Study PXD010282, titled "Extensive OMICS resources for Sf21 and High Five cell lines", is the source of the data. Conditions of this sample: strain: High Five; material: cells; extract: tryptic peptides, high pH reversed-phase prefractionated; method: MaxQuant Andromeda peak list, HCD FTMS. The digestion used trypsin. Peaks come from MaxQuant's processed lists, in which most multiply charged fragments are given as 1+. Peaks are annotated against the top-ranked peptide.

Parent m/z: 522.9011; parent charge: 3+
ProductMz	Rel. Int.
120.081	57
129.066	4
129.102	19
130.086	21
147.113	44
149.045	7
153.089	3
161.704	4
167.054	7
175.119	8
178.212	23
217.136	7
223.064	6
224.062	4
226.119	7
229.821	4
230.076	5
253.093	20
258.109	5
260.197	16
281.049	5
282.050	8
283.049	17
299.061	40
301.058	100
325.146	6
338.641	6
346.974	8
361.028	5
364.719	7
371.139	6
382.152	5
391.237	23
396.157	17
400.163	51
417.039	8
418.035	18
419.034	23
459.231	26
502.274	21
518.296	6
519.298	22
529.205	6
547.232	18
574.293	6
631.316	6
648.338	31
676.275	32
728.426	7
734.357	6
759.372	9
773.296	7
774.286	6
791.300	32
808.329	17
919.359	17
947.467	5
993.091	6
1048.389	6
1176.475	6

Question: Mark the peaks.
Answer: {"120.08": "F immonium", "400.16": "b3", "147.11": "y1", "791.30": "b6", "676.28": "b5", "648.34": "y5", "391.24": "y3", "519.30": "y4", "130.09": "y1-NH3", "502.27": "y4-NH3", "253.09": "int. N[Deamidated]H", "129.10": "y1-H2O", "547.23": "b4", "919.36": "b7", "396.16": "b6++", "260.20": "y2", "759.37": "y6-NH3", "773.30": "b6-H2O", "631.32": "y5-NH3", "529.21": "int. N[Deamidated]HFE", "338.64": "b5++", "382.15": "b3-H2O", "258.11": "int. QE"}

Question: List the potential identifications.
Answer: FN[Deamidated]HFEDQEQMIK
Chance of being right: 95%

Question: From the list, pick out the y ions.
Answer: y1, y2, y3, y4 and y5.